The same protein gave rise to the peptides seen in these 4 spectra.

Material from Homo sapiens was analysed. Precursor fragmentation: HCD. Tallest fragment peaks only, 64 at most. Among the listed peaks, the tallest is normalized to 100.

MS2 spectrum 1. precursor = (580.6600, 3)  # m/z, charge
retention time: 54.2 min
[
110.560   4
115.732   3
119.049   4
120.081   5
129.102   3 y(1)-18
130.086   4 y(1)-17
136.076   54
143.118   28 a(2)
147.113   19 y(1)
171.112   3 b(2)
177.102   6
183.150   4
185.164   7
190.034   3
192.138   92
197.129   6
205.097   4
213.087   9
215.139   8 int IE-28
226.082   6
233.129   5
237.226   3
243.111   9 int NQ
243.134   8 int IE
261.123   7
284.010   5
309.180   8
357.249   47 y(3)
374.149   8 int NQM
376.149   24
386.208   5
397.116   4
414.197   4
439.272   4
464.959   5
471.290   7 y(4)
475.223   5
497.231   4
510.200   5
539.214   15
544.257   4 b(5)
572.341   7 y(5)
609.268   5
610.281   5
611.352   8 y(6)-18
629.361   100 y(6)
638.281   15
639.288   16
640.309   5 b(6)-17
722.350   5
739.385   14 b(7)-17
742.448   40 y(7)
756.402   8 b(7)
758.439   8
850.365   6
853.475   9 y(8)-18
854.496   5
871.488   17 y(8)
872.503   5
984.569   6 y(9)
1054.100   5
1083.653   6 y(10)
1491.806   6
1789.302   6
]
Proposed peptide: GLNQMIVIELGTNPLK
Confidence: 99%

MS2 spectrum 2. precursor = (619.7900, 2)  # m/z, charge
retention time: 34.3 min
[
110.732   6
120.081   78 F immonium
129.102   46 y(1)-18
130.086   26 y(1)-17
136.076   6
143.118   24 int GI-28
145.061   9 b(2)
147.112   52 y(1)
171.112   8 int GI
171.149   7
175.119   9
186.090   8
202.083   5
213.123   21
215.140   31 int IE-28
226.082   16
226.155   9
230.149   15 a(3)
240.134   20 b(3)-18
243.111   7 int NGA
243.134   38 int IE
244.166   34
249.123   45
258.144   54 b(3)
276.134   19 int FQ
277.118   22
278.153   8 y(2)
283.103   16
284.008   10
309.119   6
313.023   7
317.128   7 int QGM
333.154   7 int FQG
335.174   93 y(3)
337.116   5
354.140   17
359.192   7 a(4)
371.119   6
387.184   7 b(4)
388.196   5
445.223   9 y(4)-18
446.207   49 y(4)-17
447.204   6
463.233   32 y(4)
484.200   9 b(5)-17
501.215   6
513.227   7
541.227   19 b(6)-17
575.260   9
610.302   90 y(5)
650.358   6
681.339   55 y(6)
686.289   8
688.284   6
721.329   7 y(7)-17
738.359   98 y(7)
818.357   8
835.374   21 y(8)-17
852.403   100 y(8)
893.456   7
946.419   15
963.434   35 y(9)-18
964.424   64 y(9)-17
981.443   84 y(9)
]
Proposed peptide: SGIENGAFQGMK
Confidence: 90%

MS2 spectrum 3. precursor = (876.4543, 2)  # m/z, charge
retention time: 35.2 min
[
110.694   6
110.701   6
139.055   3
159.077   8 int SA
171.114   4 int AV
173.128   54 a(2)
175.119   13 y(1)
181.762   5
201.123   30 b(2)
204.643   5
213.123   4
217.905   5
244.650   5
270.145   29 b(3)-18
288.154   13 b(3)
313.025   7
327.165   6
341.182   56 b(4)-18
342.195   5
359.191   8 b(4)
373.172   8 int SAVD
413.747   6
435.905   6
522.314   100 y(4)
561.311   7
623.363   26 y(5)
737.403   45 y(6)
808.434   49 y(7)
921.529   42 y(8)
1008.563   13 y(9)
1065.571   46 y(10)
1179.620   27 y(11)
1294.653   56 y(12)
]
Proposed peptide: SISAVDNGSLANTPHLR
Confidence: 99%

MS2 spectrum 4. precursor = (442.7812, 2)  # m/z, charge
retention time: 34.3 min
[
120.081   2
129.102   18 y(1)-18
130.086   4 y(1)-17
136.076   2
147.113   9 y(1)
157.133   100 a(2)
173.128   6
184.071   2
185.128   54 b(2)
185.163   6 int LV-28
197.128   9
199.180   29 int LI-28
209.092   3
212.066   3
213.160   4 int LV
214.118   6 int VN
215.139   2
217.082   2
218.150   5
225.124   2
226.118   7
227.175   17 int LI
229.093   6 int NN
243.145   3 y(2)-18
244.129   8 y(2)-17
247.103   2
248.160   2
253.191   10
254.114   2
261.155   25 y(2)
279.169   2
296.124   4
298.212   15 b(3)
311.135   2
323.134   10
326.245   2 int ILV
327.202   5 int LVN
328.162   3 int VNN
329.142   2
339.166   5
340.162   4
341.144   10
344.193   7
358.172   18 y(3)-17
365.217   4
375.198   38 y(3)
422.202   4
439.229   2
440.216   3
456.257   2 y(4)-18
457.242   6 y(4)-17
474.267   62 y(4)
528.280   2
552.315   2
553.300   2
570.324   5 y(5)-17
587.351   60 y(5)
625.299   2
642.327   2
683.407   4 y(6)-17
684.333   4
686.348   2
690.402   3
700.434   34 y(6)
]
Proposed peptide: ALILVNNK
Confidence: 99%

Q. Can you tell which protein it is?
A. Decorin (DCN, P07585).

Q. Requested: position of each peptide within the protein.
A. ALILVNNK (109-116), GLNQMIVIELGTNPLK (172-187), SGIENGAFQGMK (189-200), SISAVDNGSLANTPHLR (256-272).

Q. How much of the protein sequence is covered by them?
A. A total of 53 of 359 residues (15%).